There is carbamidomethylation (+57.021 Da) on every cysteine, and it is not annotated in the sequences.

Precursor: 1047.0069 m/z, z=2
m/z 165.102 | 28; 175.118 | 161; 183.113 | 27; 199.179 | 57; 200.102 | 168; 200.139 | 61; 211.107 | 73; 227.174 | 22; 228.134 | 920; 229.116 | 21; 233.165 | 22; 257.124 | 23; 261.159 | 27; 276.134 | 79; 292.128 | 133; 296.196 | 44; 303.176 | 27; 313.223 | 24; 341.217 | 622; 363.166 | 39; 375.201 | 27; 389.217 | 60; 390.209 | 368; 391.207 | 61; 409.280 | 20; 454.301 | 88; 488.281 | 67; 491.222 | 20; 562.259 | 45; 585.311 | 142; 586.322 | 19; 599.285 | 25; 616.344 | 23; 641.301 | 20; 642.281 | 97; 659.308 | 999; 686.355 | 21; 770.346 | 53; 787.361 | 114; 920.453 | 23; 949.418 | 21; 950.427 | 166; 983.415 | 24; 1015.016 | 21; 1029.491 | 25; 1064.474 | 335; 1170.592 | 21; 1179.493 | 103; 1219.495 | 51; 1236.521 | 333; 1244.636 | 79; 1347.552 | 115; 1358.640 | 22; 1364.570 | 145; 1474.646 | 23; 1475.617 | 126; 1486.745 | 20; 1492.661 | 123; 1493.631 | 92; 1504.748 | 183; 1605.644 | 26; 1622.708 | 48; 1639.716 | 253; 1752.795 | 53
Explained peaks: 175.118 y(1), 303.176 y(2), 390.209 y(3), 562.259 y(5), 659.308 y(6), 787.361 y(7), 950.427 y(8), 1064.474 y(9), 1179.493 y(10), 1236.521 y(11), 1364.570 y(12), 1639.716 y(14), 1752.795 y(15), 228.134 b(2), 341.217 b(3), 454.301 b(4), 641.301 y(6)-H2O, 642.281 y(6)-NH3, 770.346 y(7)-NH3, 1219.495 y(11)-NH3, 1347.552 y(12)-NH3, 1474.646 y(13)-H2O, 1475.617 y(13)-NH3, 211.107 b(2)-NH3, 200.139 a(2), 313.223 a(3), 199.179 int(II-CO), 227.174 int(II), 233.165 int(IF-CO), 257.124 int(QQ), 261.159 int(IF), 276.134 int(FQ), 292.128 int(YQ), 389.217 int(IFQ)
Peptide: INIIFQQGN[Deamidated]NYQPGDSQR
Probability: 0.95
Mods: deamidation on N9
Molecular formula: C90H137N27O31
Calculated monoisotopic mass: 2091.9974 Da
Precursor error: +0.9 ppm
Intensity explained: 80%
Protein match: Chlorophyll a-b binding protein, chloroplastic (PTTT1_LOCUS50880, A0A8J9TFJ8)
Organism: Phaeodactylum tricornutum
Observed mass: 2091.999 Da
Order not shown by the fragments: I1-N2, F5-Q6, G14-D15

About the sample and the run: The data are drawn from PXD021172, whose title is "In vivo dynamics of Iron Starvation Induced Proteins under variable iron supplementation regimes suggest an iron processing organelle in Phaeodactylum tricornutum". Origin (species): Phaeodactylum tricornutum. Sample conditions: material: cells. Digestion of the proteins employed trypsin. Instrument | Q Exactive Plus.